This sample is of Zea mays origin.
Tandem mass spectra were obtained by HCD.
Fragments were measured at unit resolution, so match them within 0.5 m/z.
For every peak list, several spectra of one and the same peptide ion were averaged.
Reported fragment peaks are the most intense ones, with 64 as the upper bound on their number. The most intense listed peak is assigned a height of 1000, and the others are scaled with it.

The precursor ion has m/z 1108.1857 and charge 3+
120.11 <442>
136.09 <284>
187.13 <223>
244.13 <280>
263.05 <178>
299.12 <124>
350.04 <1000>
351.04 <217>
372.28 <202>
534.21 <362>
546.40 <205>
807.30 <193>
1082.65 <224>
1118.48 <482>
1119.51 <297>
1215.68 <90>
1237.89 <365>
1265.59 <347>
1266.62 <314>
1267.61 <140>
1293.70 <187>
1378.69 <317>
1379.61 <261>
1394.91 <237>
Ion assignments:
* 244.13 = y2 +PK
* 372.28 = y3 +K
* 187.13 = y3 2+
* 546.40 = y5 +SS
* 1118.48 = y11
* 1265.59 = y12 +F
* 1378.69 = y13 +L
* 1237.89 = y23 2+
* 1394.91 = y25 2+ +WQ
* 350.04 = b3 +SFD
* 534.21 = b5 +LA
* 1215.68 = b10
* 120.11 = imm(F)
* 136.09 = imm(Y)
* 351.04 = b3 isotope
* 1119.51 = y11 isotope
* 1266.62 = y12 isotope
* 1379.61 = y13 isotope
Peptide matches:
#1 SFDLAWQFYGDN(deam)VGETILFGDSDPTSSKPK 0.60
#2 SFDLAWQ(deam)FYGDNVGETILFGDSDPTSSKPK 0.25
The doubt is over which residue is modified.